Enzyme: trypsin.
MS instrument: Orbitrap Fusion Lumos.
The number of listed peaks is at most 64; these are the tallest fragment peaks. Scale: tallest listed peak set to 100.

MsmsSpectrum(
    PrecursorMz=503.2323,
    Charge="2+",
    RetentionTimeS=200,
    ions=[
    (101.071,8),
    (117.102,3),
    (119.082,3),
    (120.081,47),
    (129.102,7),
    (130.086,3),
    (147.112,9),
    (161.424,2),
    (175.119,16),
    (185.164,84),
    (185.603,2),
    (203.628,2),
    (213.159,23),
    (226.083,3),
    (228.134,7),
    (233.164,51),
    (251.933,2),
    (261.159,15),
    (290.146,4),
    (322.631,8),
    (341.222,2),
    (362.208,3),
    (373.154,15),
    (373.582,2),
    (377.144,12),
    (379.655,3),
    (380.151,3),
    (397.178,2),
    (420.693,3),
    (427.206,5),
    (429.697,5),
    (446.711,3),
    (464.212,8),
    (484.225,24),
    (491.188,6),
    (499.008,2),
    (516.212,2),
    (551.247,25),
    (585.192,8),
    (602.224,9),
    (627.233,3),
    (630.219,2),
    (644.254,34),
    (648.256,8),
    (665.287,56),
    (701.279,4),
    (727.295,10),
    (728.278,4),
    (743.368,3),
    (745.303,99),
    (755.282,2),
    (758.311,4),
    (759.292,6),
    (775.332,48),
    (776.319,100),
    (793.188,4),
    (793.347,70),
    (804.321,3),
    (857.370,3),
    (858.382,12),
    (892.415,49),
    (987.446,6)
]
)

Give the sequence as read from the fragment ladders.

For the precursor at m/z 503.2323 in charge state 2+, the neutral mass is 1004.450 Da.

Reading the y ions from the C-terminus, with water plus a proton (19.018) as the start:
y1 175.119: +156.101 = R
y2 290.146: +115.027 = D
y3 427.206: +137.060 = H
y4 484.225: +57.019 = G
y5 644.254: +160.029 = C(+57.02)
y6 745.303: +101.049 = T
y7 858.382: +113.079 = L/I
Subtracting the last y ion from MH+: 147.08 = F

Beginning at a proton (1.007), read the b ions from the N-terminus:
b2 261.159: +260.152 = a gap that fits F + L/I (order open)
b3 362.208: +101.049 = T

matched_peptide = FLTC[+57.0215]GHDR; calculated_mass = 1004.450 Da. The masses do not tell L from I, so that choice is not read from the ladders.

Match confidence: very high
Labelled peaks:
mz,ion
120.08,imm. F
175.12,y1
233.16,a2
261.16,b2
290.15,y2
322.63,y5^2
362.21,b3
373.15,y6^2
420.69,y7-H2O^2
427.21,y3
429.70,y7^2
484.23,y4
627.23,y5-NH3
644.25,y5
727.30,y6-H2O
728.28,y6-NH3
745.30,y6
858.38,y7